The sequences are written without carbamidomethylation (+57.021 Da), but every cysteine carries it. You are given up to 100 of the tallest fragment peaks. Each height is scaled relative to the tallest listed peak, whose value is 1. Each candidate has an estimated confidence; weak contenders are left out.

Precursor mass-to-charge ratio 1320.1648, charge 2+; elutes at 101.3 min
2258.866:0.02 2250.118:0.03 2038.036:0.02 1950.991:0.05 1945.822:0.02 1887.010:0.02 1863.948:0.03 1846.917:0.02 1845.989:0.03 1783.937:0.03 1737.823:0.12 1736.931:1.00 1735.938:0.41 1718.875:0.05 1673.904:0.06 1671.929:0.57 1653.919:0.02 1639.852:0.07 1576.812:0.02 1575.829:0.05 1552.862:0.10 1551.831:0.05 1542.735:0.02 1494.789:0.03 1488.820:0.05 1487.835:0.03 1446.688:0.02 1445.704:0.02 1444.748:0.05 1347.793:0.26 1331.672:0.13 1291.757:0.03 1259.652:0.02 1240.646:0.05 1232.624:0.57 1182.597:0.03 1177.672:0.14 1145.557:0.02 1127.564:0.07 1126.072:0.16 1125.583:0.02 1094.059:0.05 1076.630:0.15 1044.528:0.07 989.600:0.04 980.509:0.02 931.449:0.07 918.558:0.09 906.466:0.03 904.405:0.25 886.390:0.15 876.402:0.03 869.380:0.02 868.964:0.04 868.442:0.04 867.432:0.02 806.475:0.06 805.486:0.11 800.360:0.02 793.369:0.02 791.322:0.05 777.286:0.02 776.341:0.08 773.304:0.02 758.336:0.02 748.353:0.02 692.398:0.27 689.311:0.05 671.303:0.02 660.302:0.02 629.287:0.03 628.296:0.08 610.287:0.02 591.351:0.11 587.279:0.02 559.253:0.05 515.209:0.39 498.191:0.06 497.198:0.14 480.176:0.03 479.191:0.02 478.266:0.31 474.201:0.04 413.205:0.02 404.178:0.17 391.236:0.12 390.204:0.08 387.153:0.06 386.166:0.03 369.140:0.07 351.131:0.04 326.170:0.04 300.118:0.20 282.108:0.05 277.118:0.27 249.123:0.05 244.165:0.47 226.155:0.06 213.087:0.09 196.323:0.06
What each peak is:
1671.929  y17-CH4SO
244.165  y2
1735.938  y17
515.209  PDSSQ internal
478.266  y4
277.118  b2
692.398  y6
1347.793  y13
904.405  b8
300.118  PDS internal
886.390  b8-H2O
1076.630  y10
1177.672  y11
391.236  y3
805.486  y7
591.351  y5
918.558  y8
776.341  b7
390.204  b3
226.155  y2-H2O
387.153  PDSS internal
1551.831  y15
1950.991  y19
1718.875  y17-NH3
689.311  b6
249.123  a2
559.253  PSGM(+15.99)GL internal
282.108  PDS-H2O internal
989.600  y9
326.170  LPD internal
1487.835  y15-CH4SO
2250.118  y22
1845.989  y18-H2O
748.353  a7
1125.583  y22++
758.336  b7-H2O
1887.010  y19-CH4SO
2038.036  y20
413.205  LPDS internal
671.303  b6-H2O
Top candidate: FELPDSSQPSGM(+15.99)GLTSALLTISFPK
Confidence in the match: near certain
PTMs: oxidation on M12
Formula: C118H187N27O39S
Precursor error: -1.9 ppm
Explained intensity: 55%
Bond coverage: 18 of 24
From protein: NADH-cytochrome b5 reductase (SMACR_03076, A0A8S8ZR34)
Location: 100-124
Measured neutral mass: 2638.315 Da
Stretches of unproven order: F1-E2, P4-D5, P9-S10, G11-M12, G13-L14, P24-K25

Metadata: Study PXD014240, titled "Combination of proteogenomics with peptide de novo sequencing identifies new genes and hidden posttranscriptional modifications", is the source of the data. The sample was taken from Sordaria macrospora. Conditions of this sample: strain: R19027 (wild type); genotype: wild type; genome: PRJNA391581; material: mycelium; time: 7 days; medium: BMM liquid medium; method: trypsin digestion, pH 8. Peptides were produced with trypsin as the protease.